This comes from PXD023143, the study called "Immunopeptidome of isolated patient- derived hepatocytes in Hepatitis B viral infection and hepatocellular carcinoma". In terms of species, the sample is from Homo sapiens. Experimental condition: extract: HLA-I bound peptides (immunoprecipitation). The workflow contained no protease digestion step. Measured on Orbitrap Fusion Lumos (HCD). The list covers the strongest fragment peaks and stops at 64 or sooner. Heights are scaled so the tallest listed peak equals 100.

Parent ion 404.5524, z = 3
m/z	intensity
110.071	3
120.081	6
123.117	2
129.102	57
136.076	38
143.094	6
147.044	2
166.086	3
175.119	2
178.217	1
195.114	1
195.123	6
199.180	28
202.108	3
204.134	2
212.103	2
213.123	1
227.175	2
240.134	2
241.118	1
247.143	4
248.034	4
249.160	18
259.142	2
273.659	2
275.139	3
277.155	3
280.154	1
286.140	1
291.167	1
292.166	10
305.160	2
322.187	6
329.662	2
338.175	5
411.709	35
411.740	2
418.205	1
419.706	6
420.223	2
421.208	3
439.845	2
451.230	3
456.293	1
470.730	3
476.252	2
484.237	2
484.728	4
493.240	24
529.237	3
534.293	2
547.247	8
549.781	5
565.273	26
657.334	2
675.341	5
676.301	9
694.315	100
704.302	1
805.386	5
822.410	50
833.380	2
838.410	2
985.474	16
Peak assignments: y1 +F = 166.086, y2 +R = 322.187, y3 +E = 451.230, y4 +N = 565.273, y5 +E = 694.315, y6 +K = 822.410, y6++ = 411.709, y7 +Y = 985.474, y7++ = 493.240, y8++ +I = 549.781, b2 +II = 227.175, y2-NH3 = 305.160, y5-H2O = 676.301, y6-NH3 = 805.386, y7-H2O++ = 484.237, y7-NH3++ = 484.728, a2 = 199.180, internal-IY-CO = 249.160, internal-IY = 277.155, internal-YK = 292.166, internal-YKE = 421.208, internal-ENER = 529.237, internal-IYKE = 534.293, Imm-F = 120.081, Imm-Y = 136.076
Candidate: IIYKENERF (confidence 99%)
Calculated monoisotopic mass: 1210.6346 Da
Explained intensity: 72%
Bonds covered: 8 of 8
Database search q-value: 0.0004
Protein match: Complement factor H (CFH, P08603)
Taxon: Homo sapiens
Observed mass: 1210.635 Da